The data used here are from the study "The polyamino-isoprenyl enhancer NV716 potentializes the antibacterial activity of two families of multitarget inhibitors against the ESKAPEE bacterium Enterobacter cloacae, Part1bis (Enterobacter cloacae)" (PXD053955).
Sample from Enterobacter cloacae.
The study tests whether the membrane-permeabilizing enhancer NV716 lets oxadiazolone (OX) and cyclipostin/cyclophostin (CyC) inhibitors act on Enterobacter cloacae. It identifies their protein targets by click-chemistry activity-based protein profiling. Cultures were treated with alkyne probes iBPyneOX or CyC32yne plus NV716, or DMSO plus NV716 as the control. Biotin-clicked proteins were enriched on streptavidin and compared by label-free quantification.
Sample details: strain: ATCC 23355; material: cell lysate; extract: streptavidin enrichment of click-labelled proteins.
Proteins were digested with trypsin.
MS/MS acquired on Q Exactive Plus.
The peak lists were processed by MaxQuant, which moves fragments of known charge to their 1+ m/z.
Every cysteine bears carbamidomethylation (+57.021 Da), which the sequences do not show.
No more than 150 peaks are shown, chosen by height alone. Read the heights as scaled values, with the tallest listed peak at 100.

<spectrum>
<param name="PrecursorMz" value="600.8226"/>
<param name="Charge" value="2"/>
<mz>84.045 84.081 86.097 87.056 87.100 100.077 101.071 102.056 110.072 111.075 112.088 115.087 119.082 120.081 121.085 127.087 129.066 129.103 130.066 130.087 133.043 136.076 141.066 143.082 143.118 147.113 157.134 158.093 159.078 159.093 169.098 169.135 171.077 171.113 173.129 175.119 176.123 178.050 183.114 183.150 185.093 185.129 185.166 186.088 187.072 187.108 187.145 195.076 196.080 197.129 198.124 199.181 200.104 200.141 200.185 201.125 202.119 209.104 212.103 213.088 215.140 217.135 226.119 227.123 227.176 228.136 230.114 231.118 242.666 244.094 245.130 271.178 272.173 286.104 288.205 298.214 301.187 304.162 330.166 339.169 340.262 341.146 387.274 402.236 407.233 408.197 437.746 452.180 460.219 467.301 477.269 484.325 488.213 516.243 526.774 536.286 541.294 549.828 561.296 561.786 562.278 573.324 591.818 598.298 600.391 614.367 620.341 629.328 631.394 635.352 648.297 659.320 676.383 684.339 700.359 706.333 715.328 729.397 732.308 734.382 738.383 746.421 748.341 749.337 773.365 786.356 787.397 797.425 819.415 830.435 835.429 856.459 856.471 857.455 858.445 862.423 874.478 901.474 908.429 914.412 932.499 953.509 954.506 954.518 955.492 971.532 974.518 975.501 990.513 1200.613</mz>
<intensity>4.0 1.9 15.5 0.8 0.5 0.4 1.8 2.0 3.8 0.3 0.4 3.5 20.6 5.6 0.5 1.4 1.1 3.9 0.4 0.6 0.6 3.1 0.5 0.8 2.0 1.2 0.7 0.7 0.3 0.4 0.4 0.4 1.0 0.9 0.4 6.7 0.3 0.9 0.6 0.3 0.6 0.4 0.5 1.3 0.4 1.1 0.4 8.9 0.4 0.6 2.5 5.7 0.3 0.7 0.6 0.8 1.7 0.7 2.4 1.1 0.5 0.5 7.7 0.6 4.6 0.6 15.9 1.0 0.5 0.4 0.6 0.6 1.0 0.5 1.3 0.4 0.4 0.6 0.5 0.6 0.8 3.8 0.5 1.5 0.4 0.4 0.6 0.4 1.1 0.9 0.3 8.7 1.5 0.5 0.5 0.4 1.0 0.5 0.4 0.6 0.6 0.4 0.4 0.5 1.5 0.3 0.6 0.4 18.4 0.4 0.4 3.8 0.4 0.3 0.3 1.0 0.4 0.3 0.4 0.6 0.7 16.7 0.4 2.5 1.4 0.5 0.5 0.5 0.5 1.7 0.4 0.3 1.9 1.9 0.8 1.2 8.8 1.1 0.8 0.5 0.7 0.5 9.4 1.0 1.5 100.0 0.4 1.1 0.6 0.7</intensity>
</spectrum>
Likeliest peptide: TQPQDFPVLR
Estimated confidence: 0.99
Calculated monoisotopic mass: 1199.6299 Da
Share of listed intensity explained: 66%
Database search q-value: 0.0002
Precursor neutral mass: 1199.631 Da
Order not shown by the fragments: T1-Q2
Annotated peaks:
* 84.045 = immonium Q-NH3
* 86.097 = immonium L/I
* 87.100 = immonium L/I M+1
* 101.071 = immonium Q
* 112.088 = immonium R-NH3
* 120.081 = immonium F
* 121.085 = immonium F M+1
* 158.093 = y1-NH3
* 169.135 = int(PV-CO)
* 175.119 = y1
* 176.123 = y1 M+1
* 197.129 = int(PV)
* 198.124 = int(QP-CO)
* 202.119 = a2
* 212.103 = b2-H2O
* 213.088 = b2-NH3
* 217.135 = int(FP-CO)
* 226.119 = int(QP)
* 227.123 = int(QP) M+1
* 230.114 = b2
* 231.118 = b2 M+1
* 244.094 = int(QD)
* 245.130 = int(FP)
* 271.178 = y2-NH3
* 288.205 = y2
* 341.146 = int(PQD)
* 387.274 = y3
* 437.746 = y7++
* 467.301 = y4-NH3
* 477.269 = y8-H2O++
* 484.325 = y4
* 488.213 = int(PQDF)
* 541.294 = y9-H2O++
* 591.818 = precursor-H2O++
* 614.367 = y5-NH3
* 631.394 = y5
* 684.339 = int(PQDFPV)
* 729.397 = y6-NH3
* 746.421 = y6
* 856.471 = y7-H2O
* 857.455 = y7-NH3
* 874.478 = y7
* 954.506 = y8-NH3
* 971.532 = y8